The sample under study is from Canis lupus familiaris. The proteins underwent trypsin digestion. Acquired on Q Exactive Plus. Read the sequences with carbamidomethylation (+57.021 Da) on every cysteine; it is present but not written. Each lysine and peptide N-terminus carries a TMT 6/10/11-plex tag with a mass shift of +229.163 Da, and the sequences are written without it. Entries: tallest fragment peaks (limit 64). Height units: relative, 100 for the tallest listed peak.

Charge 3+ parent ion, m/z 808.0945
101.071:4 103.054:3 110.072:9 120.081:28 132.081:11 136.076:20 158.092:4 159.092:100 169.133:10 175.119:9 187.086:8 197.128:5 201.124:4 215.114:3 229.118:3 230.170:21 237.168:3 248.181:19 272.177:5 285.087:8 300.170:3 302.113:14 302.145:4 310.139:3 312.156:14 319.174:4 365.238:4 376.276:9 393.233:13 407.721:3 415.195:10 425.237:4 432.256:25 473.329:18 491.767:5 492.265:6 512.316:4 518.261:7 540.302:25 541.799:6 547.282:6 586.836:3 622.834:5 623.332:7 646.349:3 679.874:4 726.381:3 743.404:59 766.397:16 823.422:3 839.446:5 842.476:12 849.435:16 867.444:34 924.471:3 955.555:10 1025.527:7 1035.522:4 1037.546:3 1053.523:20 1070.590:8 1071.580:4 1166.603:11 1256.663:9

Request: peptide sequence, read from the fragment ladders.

For the precursor at m/z 808.0945 in charge state 3+, the neutral mass is 2421.262 Da.

y ladder (C-terminus first), start = water + proton (19.018):
y1 175.119: +156.101 = R
y3 319.174: +144.055 = possibly G + S (order not shown)
y4 432.256: +113.082 = L/I
y5 547.282: +115.026 = D
y6 646.349: +99.067 = V
y7 743.404: +97.055 = P
y8 842.476: +99.072 = V
y9 955.555: +113.079 = L/I
y10 1070.590: +115.035 = D
y11 1256.663: +186.073 = W
Gap from the last y ion to MH+: 1165.61 = a gap, left open

The b ladder begins at 1.007 (a proton) and is read from the N-terminus:
b1 393.233: +392.226 = Y with the terminal +229.16
b2 540.302: +147.069 = F
b4 766.397: +226.095 = possibly E + P (order not shown)
b5 867.444: +101.047 = T
b6 1053.523: +186.079 = W
b7 1166.603: +113.080 = L/I

These singly charged ions give only part of the sequence: YF{226.095}TWLWDLVPVDL{144.055}R. Each L may be isoleucine.

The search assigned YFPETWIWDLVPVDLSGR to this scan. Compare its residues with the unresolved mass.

226.095: PE, 226.095 by calculation
144.055: SG, 144.053 by calculation
Calculated mass 2421.257 Da; observed 2421.262 Da.

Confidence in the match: 99%
Assigned peaks: 120.08 (F immonium) | 136.08 (Y immonium) | 158.09 (y1-NH3) | 159.09 (W immonium) | 169.13 (internal VP-CO) | 175.12 (y1) | 197.13 (internal VP) | 201.12 (internal LS) | 215.11 (y2-NH3) | 229.12 (internal DL) | 230.17 (cleaved tag) | 272.18 (internal WI-CO) | 300.17 (internal WI) | 302.11 (internal WD) | 302.15 (y3-NH3) | 312.16 (internal PVD) | 319.17 (y3) | 365.24 (a1) | 393.23 (b1) | 415.20 (internal IWD) | 425.24 (internal DLVP) | 432.26 (y4) | 540.30 (b2) | 547.28 (y5) | 646.35 (y6) | 726.38 (y7-NH3) | 743.40 (y7) | 766.40 (b4) | 839.45 (a5) | 842.48 (y8) | 849.44 (b5-H2O) | 867.44 (b5) | 955.56 (y9) | 1025.53 (a6) | 1035.52 (b6-H2O) | 1053.52 (b6) | 1070.59 (y10) | 1166.60 (b7) | 1256.66 (y11)